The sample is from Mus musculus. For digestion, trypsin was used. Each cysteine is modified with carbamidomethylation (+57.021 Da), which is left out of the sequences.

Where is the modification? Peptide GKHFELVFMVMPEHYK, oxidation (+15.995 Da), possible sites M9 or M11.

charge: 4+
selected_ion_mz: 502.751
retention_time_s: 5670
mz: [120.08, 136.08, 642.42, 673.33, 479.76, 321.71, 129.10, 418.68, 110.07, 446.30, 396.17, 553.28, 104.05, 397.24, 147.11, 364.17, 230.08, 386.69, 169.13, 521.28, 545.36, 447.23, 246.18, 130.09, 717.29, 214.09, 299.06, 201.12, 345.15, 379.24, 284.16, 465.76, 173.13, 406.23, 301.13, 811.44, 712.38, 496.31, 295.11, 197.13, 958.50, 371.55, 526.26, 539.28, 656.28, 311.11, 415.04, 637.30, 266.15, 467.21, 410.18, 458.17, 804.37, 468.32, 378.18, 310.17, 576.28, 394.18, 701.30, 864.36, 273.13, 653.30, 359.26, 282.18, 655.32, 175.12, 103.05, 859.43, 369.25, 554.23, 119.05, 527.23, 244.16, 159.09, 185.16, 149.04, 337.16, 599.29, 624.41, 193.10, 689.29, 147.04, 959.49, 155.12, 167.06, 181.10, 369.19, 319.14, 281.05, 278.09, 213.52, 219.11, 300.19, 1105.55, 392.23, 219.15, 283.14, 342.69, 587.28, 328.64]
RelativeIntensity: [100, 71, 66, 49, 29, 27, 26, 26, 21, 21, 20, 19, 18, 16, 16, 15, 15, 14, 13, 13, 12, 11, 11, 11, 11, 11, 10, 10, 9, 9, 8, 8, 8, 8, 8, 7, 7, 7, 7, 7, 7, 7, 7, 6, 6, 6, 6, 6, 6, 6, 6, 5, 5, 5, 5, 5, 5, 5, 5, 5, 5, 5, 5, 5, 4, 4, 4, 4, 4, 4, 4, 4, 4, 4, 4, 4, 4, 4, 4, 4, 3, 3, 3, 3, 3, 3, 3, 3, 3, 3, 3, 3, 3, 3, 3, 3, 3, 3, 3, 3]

It is M9, and not M11, that fits b9^3+ at 369.19, b9^2+ at 553.28 and y6 at 804.37. Assigned site M9: GKHFELVFM(+15.99)VMPEHYK.

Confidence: 0.99
Fragment ions:
* 104.05 = imm(M)
* 110.07 = imm(H)
* 120.08 = imm(F)
* 129.10 = y1-H2O
* 130.09 = y1-NH3
* 136.08 = imm(Y)
* 147.11 = y1
* 310.17 = y2
* 337.16 = y5^2+
* 369.19 = b9^3+
* 394.18 = y6-NH3^2+
* 406.23 = b7^2+
* 447.23 = y3
* 479.76 = b8^2+
* 553.28 = b9^2+
* 576.28 = y4
* 599.29 = b5
* 655.32 = y5-H2O
* 673.33 = y5
* 712.38 = b6
* 804.37 = y6
* 811.44 = b7
* 958.50 = b8
* 1105.55 = b9